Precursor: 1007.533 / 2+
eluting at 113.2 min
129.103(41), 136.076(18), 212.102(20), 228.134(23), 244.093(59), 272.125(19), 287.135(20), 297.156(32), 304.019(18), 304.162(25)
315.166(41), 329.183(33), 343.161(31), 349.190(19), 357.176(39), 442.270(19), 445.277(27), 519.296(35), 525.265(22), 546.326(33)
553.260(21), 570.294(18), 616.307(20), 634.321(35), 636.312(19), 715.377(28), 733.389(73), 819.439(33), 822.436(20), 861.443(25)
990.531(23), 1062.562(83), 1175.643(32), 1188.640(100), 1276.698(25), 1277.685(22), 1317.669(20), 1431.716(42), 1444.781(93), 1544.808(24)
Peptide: AN(deam)GVLNPATLGSVSNVGLMAK
How sure: highly likely
PTMs: deamidation on N2
Chemical formula: C86H148N24O29S
Monoisotopic mass: 2013.0565 Da
Share of listed intensity explained: 42%
Bond coverage: 9 of 20
Observed mass: 2013.051 Da
Order not shown by the fragments: A1-G3, L5-N6, P7-A8, G11-V13, S14-V16, G17-L18, M19-K21
Fragment matches: [(1444.781, "y15"), (1062.562, "y11"), (244.093, "b3"), (129.103, "y1-H2O"), (315.166, "a4"), (519.296, "y5"), (819.439, "y8"), (1175.643, "y12"), (343.161, "b4"), (715.377, "y7-NH3"), (1276.698, "y13"), (553.260, "b6-NH3"), (272.125, "int. N(deam)GV"), (349.190, "y3")]

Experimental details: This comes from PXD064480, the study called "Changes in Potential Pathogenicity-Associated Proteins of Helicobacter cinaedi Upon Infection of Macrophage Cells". Taxon: Helicobacter cinaedi CCUG 18818 = ATCC BAA-847. Sample conditions: strain: ATCC BAA-847. Enzyme used for proteolysis: trypsin. The measurements were made on Q Exactive HF.